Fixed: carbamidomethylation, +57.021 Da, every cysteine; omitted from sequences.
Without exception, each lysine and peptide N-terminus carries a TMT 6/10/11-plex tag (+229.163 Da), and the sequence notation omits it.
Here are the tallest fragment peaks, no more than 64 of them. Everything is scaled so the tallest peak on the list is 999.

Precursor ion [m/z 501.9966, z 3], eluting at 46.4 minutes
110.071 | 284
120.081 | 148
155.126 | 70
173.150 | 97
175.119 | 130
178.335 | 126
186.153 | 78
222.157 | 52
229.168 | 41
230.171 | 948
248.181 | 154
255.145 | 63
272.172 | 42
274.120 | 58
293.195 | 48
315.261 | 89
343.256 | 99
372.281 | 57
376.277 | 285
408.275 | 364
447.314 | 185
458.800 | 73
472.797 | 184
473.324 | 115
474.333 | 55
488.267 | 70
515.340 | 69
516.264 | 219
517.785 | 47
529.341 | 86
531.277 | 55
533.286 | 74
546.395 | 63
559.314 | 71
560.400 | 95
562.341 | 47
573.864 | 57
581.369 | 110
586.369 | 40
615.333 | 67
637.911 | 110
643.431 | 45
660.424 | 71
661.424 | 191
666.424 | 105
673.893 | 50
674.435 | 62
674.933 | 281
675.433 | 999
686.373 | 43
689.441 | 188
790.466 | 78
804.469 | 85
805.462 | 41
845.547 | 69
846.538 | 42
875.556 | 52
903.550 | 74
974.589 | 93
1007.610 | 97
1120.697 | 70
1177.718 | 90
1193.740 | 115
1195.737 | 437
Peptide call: IKDELAK
Match confidence: 0.99
PTMs: only the fixed ones
Molecular formula: C60[13C]12H125N12[15N]3O18
Mass error: +2.6 ppm
Intensity explained: 32%
Bonds covered: 6 of 6
Protein match: Myosin-2 (MYH2, Q9UKX2)
Species: Homo sapiens
Observed mass: 1502.968 Da
Stretches of unproven order: none
Fragment matches:
230.171: cleaved tag
315.261: a1
343.256: b1
376.277: y1
408.275: b3++
447.314: y2
472.797: b4++
529.341: b5++
560.400: y3
581.369: y6++
689.441: y4
804.469: y5
Probable second peptide in the scan: GNDVAFHFNPR (3+), giving y1 175.119, y2 272.172, b3 516.264, y4 533.286, b4 615.333, b5 686.373

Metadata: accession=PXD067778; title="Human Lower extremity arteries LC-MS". The material is from Homo sapiens. The study screens proteins in lower extremity arteries from patients with type 2 diabetes and from non-diabetic controls to find therapeutic targets for diabetic vascular complications. Three diabetic and three control artery samples, obtained at amputation, were labelled with a 6-plex TMT and measured together in repeated injections. Conditions of this sample: material: lower extremity artery. The digesting enzyme was trypsin. For these measurements the instrument was TripleTOF 5600 and fragmentation was done by HCD.